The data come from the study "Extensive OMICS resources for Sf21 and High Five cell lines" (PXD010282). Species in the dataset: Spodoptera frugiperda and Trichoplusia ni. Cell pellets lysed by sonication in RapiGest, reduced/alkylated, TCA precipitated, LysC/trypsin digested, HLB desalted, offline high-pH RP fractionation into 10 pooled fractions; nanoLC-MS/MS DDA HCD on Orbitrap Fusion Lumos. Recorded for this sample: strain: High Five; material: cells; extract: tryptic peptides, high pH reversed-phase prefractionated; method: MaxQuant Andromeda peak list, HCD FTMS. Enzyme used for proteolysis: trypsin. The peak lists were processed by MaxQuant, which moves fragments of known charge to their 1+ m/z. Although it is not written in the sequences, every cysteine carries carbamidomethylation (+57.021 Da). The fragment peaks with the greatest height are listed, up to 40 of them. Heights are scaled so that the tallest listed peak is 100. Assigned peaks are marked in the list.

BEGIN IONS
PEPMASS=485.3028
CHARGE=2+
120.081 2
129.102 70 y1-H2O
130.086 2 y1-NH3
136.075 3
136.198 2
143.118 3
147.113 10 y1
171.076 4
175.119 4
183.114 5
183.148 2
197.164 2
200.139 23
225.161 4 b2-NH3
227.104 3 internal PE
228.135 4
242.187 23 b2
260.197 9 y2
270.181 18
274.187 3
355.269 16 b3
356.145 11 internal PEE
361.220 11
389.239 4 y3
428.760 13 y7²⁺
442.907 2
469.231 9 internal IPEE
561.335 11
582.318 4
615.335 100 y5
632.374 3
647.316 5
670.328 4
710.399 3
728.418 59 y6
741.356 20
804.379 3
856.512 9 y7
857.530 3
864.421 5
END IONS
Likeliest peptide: IKIPEELK 0.99
Modified residues: none
Molecular formula: C45H80N10O13
Calculated monoisotopic mass: 968.5906 Da
Precursor error: +0.4 ppm
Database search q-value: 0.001
Precursor neutral mass: 968.591 Da
Stretches of unproven order: P4-E5